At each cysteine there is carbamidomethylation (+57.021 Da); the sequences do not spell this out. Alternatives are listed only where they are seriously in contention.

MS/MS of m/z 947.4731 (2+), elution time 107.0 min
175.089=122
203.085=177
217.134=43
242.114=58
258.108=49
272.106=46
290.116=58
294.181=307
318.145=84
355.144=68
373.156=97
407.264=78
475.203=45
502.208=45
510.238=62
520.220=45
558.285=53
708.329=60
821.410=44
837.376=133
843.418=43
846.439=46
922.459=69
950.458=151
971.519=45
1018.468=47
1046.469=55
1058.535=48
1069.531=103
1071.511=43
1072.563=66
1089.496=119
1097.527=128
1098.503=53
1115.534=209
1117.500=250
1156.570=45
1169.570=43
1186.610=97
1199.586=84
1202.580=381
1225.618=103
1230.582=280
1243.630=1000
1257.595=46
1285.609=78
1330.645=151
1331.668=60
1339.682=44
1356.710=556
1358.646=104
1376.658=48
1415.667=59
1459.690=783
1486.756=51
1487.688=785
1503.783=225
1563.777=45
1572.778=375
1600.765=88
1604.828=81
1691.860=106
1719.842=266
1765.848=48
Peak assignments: no assignments
Candidates, best first: no confident match

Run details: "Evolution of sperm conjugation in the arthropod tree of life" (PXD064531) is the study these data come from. Sample conditions: organism: Cuerna striata; material: spermatostyles (pooled from several males); extract: SDS-PAGE gel slice, in-gel tryptic digest; fraction: gel slice 3. Proteins were proteolysed with trypsin. Recorded on Orbitrap Fusion Lumos.